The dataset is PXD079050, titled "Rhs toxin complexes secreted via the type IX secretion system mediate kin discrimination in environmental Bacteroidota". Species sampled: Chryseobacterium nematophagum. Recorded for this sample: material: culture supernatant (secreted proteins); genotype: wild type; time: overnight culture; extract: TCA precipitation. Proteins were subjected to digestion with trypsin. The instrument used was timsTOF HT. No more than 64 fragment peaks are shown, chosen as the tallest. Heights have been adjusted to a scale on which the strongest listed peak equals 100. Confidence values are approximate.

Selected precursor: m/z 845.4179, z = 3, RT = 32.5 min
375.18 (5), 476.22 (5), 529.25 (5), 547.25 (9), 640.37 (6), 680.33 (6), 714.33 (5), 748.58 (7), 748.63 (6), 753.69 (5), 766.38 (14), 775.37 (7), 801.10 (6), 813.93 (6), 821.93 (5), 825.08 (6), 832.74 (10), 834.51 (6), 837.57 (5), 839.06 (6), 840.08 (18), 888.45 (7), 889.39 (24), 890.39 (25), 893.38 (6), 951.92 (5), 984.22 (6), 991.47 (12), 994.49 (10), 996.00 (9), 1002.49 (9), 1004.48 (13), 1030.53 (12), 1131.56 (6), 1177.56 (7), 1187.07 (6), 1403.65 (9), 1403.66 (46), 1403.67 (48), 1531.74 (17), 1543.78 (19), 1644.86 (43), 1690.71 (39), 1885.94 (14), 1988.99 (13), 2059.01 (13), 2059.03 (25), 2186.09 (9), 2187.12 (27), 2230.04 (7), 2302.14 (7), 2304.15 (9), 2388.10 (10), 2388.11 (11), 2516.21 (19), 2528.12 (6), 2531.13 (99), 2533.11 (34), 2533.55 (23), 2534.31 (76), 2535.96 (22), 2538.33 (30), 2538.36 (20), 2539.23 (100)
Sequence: TMDKAVEN[Deamidated]IKPESVVENTNETGK
P(correct): 98%
Alternative assignments: none
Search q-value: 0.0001
Matched peaks:
- y9, 991.47
- y11, 1177.56
- y13, 1403.66
- y14, 1531.74
- y14^2, 766.38
- y15, 1644.86
- y18^2, 994.49
- y19, 2059.01
- y20, 2187.12
- y21, 2302.14
- b4, 476.22
- b5, 547.25
- b7, 775.37
- b8, 890.39
- b10, 1131.56
- b14, 1543.78
- b15^2, 821.93
- b17, 1885.94
- b20, 2230.04
- b22, 2388.11
- y15-H2O^2, 813.93
- b5-H2O, 529.25
- b13-NH3^2, 714.33